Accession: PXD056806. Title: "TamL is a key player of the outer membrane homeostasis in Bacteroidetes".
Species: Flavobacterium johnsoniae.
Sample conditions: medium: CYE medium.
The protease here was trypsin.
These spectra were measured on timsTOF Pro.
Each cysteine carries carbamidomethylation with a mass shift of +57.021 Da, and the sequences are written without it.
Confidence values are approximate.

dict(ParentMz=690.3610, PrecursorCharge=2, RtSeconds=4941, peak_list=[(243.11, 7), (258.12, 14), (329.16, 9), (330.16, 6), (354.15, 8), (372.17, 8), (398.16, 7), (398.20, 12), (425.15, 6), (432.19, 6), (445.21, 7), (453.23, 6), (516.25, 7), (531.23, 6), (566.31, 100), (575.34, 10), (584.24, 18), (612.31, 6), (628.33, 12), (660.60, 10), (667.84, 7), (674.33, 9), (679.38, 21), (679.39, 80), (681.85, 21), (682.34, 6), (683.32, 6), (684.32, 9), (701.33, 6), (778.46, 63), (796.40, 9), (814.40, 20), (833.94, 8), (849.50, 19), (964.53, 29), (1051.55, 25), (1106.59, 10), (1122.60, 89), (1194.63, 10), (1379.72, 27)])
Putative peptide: WAASDAVLPFFR
Conf.: almost certain
Modified residues: none
Chemical formula: C67H94N16O16
Source protein: TonB-linked outer membrane protein, SusC/RagA family (SAMN05444388_102376, A0A1M5J463)
Location: 955-966
Neutral mass: 1378.707 Da
Termini: one end was not made by the enzyme
Stretches of unproven order: W1-A2, P9-R12
Marked peaks: 258.12 = b2 | 329.16 = b3 | 531.23 = b5 | 566.31 = y4 | 679.39 = y5 | 681.85 = parent-NH3++ | 683.32 = b7-H2O | 701.33 = b7 | 778.46 = y6 | 796.40 = b8-H2O | 814.40 = b8 | 849.50 = y7 | 964.53 = y8 | 1051.55 = y9 | 1122.60 = y10 | 1379.72 = parent